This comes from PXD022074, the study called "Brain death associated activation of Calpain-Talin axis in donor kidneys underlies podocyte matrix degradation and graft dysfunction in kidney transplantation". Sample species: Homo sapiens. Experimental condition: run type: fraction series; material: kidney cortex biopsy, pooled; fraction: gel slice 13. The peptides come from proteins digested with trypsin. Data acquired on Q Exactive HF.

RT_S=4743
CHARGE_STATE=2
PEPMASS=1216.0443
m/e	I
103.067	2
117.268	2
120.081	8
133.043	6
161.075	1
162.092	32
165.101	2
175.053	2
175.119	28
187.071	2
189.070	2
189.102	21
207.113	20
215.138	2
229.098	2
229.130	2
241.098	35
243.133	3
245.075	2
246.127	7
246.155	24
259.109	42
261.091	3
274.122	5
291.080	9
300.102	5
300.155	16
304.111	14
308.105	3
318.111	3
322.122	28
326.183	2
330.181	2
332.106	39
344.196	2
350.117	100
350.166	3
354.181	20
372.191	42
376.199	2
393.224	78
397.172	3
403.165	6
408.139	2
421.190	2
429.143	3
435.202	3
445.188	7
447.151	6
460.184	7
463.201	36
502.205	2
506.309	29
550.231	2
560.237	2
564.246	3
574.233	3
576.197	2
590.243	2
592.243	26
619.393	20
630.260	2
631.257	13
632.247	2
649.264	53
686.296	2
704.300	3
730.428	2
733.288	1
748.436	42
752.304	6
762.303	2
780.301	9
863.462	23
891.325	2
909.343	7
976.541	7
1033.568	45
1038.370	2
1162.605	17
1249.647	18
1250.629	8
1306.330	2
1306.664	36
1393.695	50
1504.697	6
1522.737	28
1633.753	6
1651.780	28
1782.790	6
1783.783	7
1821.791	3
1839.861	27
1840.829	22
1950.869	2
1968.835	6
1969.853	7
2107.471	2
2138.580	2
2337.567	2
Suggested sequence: [Acetyl]-FC[Carbamidomethyl]LEGMEESGSEGLDELIFAR
How sure: probable
PTMs: acetylation on the N-terminus and carbamidomethylation on C2
Calculated monoisotopic mass: 2430.0719 Da
Precursor error: +0.9 ppm
Cleavages seen: 19 of 20
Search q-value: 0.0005
Species: Homo sapiens
Observed mass: 2430.074 Da
Annotated peaks: 350.117 b2, 393.224 y3, 649.264 b5, 1393.695 y13, 1033.568 y9, 748.436 y6, 332.106 b2-H2O, 1306.664 y12, 463.201 b3, 162.092 a1, 506.309 y4, 322.122 a2, 1651.780 y15, 1522.737 y14, 175.119 y1, 592.243 b4, 246.155 y2, 863.462 y7, 619.393 y5, 1249.647 y11, 1162.605 y10, 300.155 int LEG, 631.257 b5-H2O, 780.301 b6, 120.081 immonium F, 445.188 b3-H2O, 246.127 int C[Carbamidomethyl]L-CO, 976.541 y8, 460.184 int C[Carbamidomethyl]LEG, 909.343 b7, 403.165 int C[Carbamidomethyl]LE, 447.151 int EGME, 133.043 immonium C(cam), 274.122 int C[Carbamidomethyl]L, 300.102 int EGM-H2O, 243.133 int LE, 318.111 int EGM, 574.233 b4-H2O, 564.246 a4, 435.202 a3, 261.091 int ME, 376.199 y3-NH3, 730.428 y6-H2O, 229.130 y2-NH3, 189.070 int GM, 1950.869 y18-H2O, 187.071 int EG, 215.138 int LE-CO, 245.075 int DE, 161.075 int GM-CO